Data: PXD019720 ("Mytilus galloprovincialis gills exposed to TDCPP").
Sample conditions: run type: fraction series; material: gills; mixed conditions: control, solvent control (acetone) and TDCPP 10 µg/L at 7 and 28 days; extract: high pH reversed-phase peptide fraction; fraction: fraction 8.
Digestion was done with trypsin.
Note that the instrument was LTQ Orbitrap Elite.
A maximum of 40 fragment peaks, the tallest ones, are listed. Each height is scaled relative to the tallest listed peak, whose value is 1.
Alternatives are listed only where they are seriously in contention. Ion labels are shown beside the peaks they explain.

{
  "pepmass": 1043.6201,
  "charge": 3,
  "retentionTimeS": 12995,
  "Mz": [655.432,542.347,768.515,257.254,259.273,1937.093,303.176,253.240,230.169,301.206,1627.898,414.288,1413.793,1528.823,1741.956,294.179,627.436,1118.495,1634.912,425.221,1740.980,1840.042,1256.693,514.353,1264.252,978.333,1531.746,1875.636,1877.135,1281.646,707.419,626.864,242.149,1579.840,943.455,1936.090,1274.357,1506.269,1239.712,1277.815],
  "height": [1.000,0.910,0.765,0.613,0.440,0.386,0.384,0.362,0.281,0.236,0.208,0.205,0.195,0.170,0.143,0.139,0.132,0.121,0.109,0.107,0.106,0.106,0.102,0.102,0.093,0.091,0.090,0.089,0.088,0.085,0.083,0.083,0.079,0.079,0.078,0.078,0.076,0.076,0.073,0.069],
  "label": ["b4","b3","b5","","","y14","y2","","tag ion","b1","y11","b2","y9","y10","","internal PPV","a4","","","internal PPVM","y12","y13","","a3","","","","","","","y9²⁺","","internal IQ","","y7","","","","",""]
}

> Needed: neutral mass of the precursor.
In daltons, 3127.838, from (m/z − 1.00728) × 3.

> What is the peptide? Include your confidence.
#1 (+229.16)-AIQIIPPVMPVIVDK(+229.16)IQFHLDQR [0.99]

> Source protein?
Beta/gamma crystallin 'Greek key' domain-containing protein (MGAL_10B016810, A0A8B6BM26), residues 190 to 212.